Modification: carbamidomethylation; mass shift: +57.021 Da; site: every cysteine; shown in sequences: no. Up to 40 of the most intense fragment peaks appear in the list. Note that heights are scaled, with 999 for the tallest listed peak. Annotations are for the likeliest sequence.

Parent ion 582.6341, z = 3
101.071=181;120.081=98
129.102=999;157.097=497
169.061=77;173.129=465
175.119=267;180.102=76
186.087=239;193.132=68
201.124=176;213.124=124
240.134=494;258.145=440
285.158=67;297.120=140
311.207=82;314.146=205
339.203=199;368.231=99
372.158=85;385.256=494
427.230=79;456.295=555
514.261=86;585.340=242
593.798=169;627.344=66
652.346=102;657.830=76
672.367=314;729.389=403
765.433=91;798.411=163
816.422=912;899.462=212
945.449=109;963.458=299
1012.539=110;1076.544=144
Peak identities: y1 +R 175.119 | y3 +PI 385.256 | y3++ 193.132 | y4 +A 456.295 | y5 +E 585.340 | y6 +S 672.367 | y7 +G 729.389 | y8 +S 816.422 | y9 +M[+15.9949] 963.458 | y10 +L 1076.544 | b2 +GV 157.097 | b3 +T 258.145 | y3-NH3 368.231 | y8-H2O 798.411 | y9-CH4SO 899.462 | y9-H2O 945.449 | y10-CH4SO 1012.539 | y11-H2O++ 593.798 | y12-H2O++ 657.830 | b3-H2O 240.134 | b4-H2O 339.203 | b7-H2O 652.346 | b8-H2O 765.433 | a2 129.102 | VT-CO internal 173.129 | GQ internal 186.087 | VT internal 201.124 | VGQ internal 285.158 | GQQ internal 314.146 | GQQL internal 427.230 | imm(Q) 101.071
Peptide candidates:
* GVTVGQQLM[+15.9949]SGSEAPIR: 0.99
PTMs: oxidation on M9
Monoisotopic mass: 1744.8778 Da
Precursor mass error: +1.5 ppm
Cleavages seen: 11 of 16
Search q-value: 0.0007
Species: Burkholderia thailandensis
Order taken from the database: G1-V2, V4-Q7, P15-I16

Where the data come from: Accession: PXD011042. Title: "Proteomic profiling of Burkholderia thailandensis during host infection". The study's record names Homo sapiens and Burkholderia thailandensis. Experimental condition: extract: total lysate (input); fraction: gel band 9. Enzymatic digestion was performed using trypsin. Analysis was carried out on Q Exactive.